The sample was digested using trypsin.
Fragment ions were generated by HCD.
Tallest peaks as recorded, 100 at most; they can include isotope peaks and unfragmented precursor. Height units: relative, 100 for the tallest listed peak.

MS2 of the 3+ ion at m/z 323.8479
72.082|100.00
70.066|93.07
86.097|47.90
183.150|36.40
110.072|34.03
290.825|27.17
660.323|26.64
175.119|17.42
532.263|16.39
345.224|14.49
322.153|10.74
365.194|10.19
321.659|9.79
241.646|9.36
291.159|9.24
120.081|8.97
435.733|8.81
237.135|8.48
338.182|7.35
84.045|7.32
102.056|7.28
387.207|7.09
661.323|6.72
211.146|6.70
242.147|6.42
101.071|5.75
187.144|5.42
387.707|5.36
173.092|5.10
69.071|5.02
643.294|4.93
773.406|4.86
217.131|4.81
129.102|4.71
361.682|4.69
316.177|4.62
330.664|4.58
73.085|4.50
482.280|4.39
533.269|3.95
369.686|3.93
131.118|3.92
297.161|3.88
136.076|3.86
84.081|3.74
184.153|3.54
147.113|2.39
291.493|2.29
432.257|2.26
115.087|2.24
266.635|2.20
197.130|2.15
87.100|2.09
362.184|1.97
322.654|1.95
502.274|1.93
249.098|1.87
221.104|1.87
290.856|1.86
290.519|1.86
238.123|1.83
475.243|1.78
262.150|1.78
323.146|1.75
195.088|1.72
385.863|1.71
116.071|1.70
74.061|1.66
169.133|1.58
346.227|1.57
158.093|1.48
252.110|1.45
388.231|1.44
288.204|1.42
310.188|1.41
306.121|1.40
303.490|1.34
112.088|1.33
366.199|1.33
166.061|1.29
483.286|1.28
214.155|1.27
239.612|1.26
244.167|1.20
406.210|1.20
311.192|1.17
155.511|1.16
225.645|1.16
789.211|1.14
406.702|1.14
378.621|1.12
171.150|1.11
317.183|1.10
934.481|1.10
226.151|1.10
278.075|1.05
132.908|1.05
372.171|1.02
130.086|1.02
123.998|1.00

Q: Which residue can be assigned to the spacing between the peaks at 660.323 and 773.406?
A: Peak-to-peak difference 113.083; matches leucine or isoleucine (L/I), residue mass 113.084.

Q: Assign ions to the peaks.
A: 175.119 is y1 +R | 338.182 is y2 +Y | 475.243 is y3 +H | 238.123 is y3++ | 532.263 is y4 +G | 266.635 is y4++ | 660.323 is y5 +Q | 330.664 is y5++ | 773.406 is y6 +I | 387.207 is y6++ | 435.733 is y7++ +P | 290.825 is y7+++ | 197.130 is b2 +VP | 158.093 is y1-NH3 | 643.294 is y5-NH3 | 322.153 is y5-NH3++ | 169.133 is a2 | 183.150 is internal PI-CO | 195.088 is internal GH | 211.146 is internal PI | 323.146 is internal QGH | 70.066 is imm P | 72.082 is imm V | 84.045 is imm Q-NH3 | 86.097 is imm L/I | 101.071 is imm Q | 110.072 is imm H | 112.088 is imm R-NH3 | 136.076 is imm Y | 73.085 is imm V 13C | 87.100 is imm L/I 13C | 184.153 is internal PI-CO 13C | 291.159 is y7+++ 13C | 291.493 is y7+++ 13C2 | 322.654 is y5-NH3++ 13C | 387.707 is y6++ 13C | 533.269 is y4 13C | 661.323 is y5 13C

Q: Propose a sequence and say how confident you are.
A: VPIQGHYR [0.99]